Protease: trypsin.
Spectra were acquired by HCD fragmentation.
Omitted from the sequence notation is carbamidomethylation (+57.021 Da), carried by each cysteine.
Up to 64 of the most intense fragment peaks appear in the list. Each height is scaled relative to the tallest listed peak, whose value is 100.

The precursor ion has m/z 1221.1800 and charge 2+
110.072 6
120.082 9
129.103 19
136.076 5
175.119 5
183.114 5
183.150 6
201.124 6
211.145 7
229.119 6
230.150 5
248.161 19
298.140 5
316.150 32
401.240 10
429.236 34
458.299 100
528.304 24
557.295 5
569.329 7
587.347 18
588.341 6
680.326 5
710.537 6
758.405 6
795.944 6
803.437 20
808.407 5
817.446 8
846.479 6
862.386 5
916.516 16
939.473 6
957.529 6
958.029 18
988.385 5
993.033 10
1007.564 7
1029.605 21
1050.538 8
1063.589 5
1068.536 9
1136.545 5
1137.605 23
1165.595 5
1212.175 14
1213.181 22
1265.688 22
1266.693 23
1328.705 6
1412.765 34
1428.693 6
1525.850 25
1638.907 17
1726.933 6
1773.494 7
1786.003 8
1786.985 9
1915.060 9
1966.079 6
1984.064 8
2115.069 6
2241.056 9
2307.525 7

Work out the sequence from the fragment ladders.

A precursor at m/z 1221.1800 with charge 2+ means a neutral mass of 2440.345 Da.

y ladder, read from the C-terminal end, beginning with water plus a proton (19.018):
y2 248.161: +229.143 = maybe K + T; order not shown
y4 458.299: +210.138 = maybe L/I + P; order not shown
y5 587.347: +129.048 = E
y7 846.479: +259.132 = maybe K + M; order not shown
y9 1137.605: +291.126 = maybe Q + Y; order not shown
y10 1265.688: +128.083 = K
y11 1412.765: +147.077 = F
y12 1525.850: +113.085 = L/I
y14 1786.003: +260.153 = maybe F + L/I; order not shown
End of the y ladder to MH+: 655.35 = an unassigned stretch

b fragments, read from the N-terminus, starting with one proton (1.007):
b2 201.124: +200.117 = maybe L/I + S, or T + V; order not shown
b3 316.150: +115.026 = D
b4 429.236: +113.086 = L/I
b5 528.304: +99.068 = V
b7 803.437: +275.133 = maybe F + Q, or K + M(+15.99); order not shown
b8 916.516: +113.079 = L/I
b9 1029.605: +113.089 = L/I
b ion 1726.933: +697.328 = an unassigned stretch
b ion 1984.064: +257.131 = maybe A + W, or E + K, or R + T; order not shown

The complement of y 1786.003 lies 128.05 from b 528.304: Q
The complement of y 1786.003 lies 147.08 from b 803.437: F
The complement of y 846.479 lies 131.05 from b 1726.933: M
The complement of y 587.347 lies 128.08 from b 1726.933: K

That gives <gap 200.117>DLVQFLLFK<gap 291.126>MKE<gap 210.138><gap 229.143>; these steps do not settle the rest. Read L as L or I.

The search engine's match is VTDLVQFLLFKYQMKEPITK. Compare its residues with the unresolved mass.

200.117 = VT (calculated 200.116)
291.126 = YQ (calculated 291.122)
210.138 = PI (calculated 210.137)
229.143 = TK (calculated 229.143)
Whole peptide: calculated 2440.344 Da, measured 2440.345.

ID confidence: 0.99
Explained peaks:
m/z 120.082: Imm-F
m/z 129.103: y1-H2O
m/z 136.076: Imm-Y
m/z 183.114: b2-H2O
m/z 183.150: PI-CO internal
m/z 201.124: b2
m/z 211.145: PI internal
m/z 229.119: DL internal
m/z 230.150: y2-H2O
m/z 248.161: y2
m/z 298.140: b3-H2O
m/z 316.150: b3
m/z 401.240: a4
m/z 429.236: b4
m/z 458.299: y4
m/z 528.304: b5
m/z 569.329: y5-H2O
m/z 587.347: y5
m/z 803.437: b7
m/z 846.479: y7
m/z 916.516: b8
m/z 957.529: y15^2
m/z 1029.605: b9
m/z 1137.605: y9
m/z 1212.175: p-H2O^2
m/z 1265.688: y10
m/z 1266.693: y10 13C
m/z 1412.765: y11
m/z 1525.850: y12
m/z 1726.933: b14
m/z 1786.003: y14
m/z 1966.079: b16-H2O
m/z 1984.064: b16